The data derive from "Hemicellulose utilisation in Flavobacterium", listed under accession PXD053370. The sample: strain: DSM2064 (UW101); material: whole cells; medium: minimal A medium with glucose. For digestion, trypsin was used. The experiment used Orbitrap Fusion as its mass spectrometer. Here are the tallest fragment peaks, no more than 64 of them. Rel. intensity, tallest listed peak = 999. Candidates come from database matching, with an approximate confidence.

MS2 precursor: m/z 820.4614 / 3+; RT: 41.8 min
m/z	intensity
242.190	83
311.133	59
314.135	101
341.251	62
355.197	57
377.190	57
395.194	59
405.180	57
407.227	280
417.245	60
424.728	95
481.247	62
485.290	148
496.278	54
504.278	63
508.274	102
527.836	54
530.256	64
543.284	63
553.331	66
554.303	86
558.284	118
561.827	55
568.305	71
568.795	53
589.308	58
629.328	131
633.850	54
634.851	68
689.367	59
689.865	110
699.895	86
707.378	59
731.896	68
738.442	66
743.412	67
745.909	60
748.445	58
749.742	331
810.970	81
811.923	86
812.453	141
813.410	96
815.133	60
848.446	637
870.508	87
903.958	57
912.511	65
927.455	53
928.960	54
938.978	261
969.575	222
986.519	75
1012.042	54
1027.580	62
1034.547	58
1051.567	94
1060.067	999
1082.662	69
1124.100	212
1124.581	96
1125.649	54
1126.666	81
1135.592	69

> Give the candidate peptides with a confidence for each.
{"VLKPN(deam)GIFVILETSVPDKTPYK": "good, 95%"}

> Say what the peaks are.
{"1060.067": "y19^2", "848.446": "y7", "749.742": "y20^3", "407.227": "y3", "969.575": "b9", "1124.100": "y20^2", "485.290": "b9^2", "629.328": "int(PN(deam)GIFV)", "508.274": "y4", "424.728": "y7^2", "1051.567": "y19-NH3^2", "870.508": "b8", "568.305": "y10^2", "1082.662": "b10", "1135.592": "y10", "553.331": "b5", "912.511": "b17^2", "530.256": "int(PN(deam)GIF)", "341.251": "b3", "745.909": "y13^2", "417.245": "int(GIFV)", "689.367": "y12^2", "1034.547": "y9"}